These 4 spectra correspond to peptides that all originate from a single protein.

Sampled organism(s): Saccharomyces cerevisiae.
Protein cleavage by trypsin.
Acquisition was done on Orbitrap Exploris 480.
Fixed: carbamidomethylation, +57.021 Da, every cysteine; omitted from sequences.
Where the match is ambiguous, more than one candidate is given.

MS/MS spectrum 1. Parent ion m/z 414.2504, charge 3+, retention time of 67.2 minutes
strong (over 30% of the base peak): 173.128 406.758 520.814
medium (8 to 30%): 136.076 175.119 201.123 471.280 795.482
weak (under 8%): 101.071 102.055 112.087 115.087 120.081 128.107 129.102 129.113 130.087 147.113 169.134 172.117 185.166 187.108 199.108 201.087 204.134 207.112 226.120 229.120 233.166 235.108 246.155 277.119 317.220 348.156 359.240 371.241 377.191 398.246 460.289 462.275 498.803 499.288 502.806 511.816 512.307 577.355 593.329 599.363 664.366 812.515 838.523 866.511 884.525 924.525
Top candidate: SIVEPVRTIAR [99%]
Labelled peaks: {"102.055": "immonium E", "112.087": "immonium R-NH3", "129.113": "immonium R", "173.128": "a2", "175.119": "y1", "201.123": "b2", "229.120": "internal-VE", "246.155": "y2", "359.240": "y3", "371.241": "internal-RTI", "398.246": "y7-NH3^2+", "406.758": "y7^2+", "460.289": "y4", "462.275": "y8-H2O^2+", "471.280": "y8^2+", "520.814": "y9^2+", "577.355": "y10^2+", "599.363": "y5-NH3", "795.482": "y7-NH3", "812.515": "y7", "924.525": "y8-NH3"}

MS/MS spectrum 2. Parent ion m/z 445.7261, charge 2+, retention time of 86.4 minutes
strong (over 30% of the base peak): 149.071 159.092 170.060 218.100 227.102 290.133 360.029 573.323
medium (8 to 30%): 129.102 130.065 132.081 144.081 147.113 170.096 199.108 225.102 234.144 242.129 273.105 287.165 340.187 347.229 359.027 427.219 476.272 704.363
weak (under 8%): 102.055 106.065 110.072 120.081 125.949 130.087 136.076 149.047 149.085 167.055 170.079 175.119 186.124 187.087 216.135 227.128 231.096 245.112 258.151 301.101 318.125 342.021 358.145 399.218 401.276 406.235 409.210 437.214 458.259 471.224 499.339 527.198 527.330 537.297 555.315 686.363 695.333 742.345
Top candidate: WMPELSK [99%]
Labelled peaks: {"102.055": "immonium E", "129.102": "y1-H2O", "130.087": "y1-NH3", "147.113": "y1", "159.092": "immonium W", "199.108": "internal-PE-CO", "216.135": "y2-H2O", "227.102": "internal-PE", "234.144": "y2", "287.165": "y5^2+", "290.133": "a2", "318.125": "b2", "340.187": "internal-PEL", "347.229": "y3", "358.145": "internal-MPE", "427.219": "internal-PELS", "437.214": "prec-NH3^2+", "458.259": "y4-H2O", "471.224": "internal-MPEL", "476.272": "y4", "555.315": "y5-H2O", "573.323": "y5", "704.363": "y6"}

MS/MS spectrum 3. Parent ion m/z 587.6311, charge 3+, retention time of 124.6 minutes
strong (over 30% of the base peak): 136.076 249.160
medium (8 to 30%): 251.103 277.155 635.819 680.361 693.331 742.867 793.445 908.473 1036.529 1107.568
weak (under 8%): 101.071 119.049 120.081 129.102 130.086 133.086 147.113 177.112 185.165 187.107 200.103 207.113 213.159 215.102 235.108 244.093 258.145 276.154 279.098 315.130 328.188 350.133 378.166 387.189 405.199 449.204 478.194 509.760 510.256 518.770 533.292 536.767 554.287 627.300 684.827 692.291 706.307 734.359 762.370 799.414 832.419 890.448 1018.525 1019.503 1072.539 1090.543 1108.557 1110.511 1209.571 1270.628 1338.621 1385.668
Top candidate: YLVDYAQDLFKEEK [99%]
Labelled peaks: {"101.071": "immonium Q", "120.081": "immonium F", "129.102": "y1-H2O", "130.086": "y1-NH3", "136.076": "immonium Y", "147.113": "y1", "185.165": "internal-LV-CO", "187.107": "internal-VD-CO", "200.103": "internal-AQ", "207.113": "internal-YA-CO", "213.159": "internal-LV", "215.102": "internal-VD", "235.108": "internal-YA", "244.093": "internal-QD", "249.160": "a2", "251.103": "internal-DY-CO", "258.145": "y2-H2O", "276.154": "y2", "277.155": "b2", "279.098": "internal-DY", "315.130": "internal-AQD", "328.188": "internal-LVD", "350.133": "internal-DYA", "378.166": "internal-VDY", "387.189": "y3-H2O", "405.199": "y3", "449.204": "internal-VDYA", "478.194": "internal-DYAQ", "509.760": "y8-H2O^2+", "510.256": "y8-NH3^2+", "518.770": "y8^2+", "533.292": "y4", "554.287": "y9^2+", "627.300": "y10-NH3^2+", "635.819": "y10^2+", "680.361": "y5", "693.331": "y11^2+", "734.359": "b12-H2O^2+", "742.867": "y12^2+", "793.445": "y6", "799.414": "y13^2+", "908.473": "y7", "1018.525": "y8-H2O", "1019.503": "y8-NH3", "1036.529": "y8", "1090.543": "y9-NH3", "1107.568": "y9", "1270.628": "y10", "1385.668": "y11"}

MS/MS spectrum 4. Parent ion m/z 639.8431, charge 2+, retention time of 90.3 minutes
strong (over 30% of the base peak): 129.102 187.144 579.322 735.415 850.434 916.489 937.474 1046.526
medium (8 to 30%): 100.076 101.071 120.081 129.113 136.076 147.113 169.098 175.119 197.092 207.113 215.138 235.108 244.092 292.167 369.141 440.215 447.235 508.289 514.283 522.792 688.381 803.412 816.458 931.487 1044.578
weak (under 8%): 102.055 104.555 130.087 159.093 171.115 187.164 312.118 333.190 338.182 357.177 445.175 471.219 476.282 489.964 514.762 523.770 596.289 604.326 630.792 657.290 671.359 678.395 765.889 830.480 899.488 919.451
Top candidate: AYKIDQLNWK [99%]
Labelled peaks: {"101.071": "immonium Q", "129.102": "y1-H2O", "130.087": "y1-NH3", "136.076": "immonium Y", "147.113": "y1", "159.093": "immonium W", "207.113": "a2", "235.108": "b2", "333.190": "y2", "357.177": "internal-IDQ", "447.235": "y3", "471.219": "internal-DQLN", "476.282": "b4", "514.283": "y8-NH3^2+", "522.792": "y8^2+", "604.326": "y9^2+", "671.359": "y5-NH3", "688.381": "y5", "803.412": "y6", "916.489": "y7", "1044.578": "y8"}

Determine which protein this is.
External NADH-ubiquinone oxidoreductase 1, mitochondrial (NDE1, P40215).

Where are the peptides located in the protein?
SIVEPVRTIAR (165-175), WMPELSK (304-310), YLVDYAQDLFKEEK (330-343), AYKIDQLNWK (453-462).

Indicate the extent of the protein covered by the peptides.
Sequence coverage: 42/560 residues, 8%.